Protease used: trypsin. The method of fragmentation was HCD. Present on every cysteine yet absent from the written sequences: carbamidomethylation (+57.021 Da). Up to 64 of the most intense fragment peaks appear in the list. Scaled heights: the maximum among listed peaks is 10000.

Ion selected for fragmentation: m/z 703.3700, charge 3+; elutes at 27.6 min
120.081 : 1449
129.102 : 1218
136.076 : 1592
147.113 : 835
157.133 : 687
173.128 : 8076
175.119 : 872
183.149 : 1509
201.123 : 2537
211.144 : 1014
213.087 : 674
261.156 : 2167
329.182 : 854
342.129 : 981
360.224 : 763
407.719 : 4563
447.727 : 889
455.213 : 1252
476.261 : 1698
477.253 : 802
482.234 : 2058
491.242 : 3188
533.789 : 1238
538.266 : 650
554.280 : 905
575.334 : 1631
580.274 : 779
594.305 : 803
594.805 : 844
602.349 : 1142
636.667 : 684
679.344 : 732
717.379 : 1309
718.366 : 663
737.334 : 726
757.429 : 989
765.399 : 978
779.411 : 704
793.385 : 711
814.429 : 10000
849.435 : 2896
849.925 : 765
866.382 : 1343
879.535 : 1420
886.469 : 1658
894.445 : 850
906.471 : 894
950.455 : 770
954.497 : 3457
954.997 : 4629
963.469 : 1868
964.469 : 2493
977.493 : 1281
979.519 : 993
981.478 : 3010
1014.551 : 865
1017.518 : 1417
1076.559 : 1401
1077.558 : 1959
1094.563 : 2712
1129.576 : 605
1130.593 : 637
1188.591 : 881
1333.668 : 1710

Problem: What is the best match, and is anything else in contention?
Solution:
#1 TVPLAGHVGFDSLPDQ(deam)LVNK: firm

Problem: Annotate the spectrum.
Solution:
814.429,y7
173.128,a2
954.997,y18 2+ 13C
407.719,y7 2+
954.497,y18 2+
849.435,y16 2+
1094.563,b11
201.123,b2
261.156,y2
1333.668,y12
476.261,internal PLAGH
575.334,internal PLAGHV
183.149,internal PL-CO
120.081,immonium F
1076.559,b11-H2O
717.379,y6
455.213,internal LPDQ(deam)
129.102,y1-H2O
602.349,y5
211.144,internal PL
757.429,b8-H2O
342.129,internal PDQ(deam)
554.280,internal PDQ(deam)LV
1014.551,y9
147.113,y1
360.224,y3
636.667,y18 3+
213.087,internal PD
1129.576,y10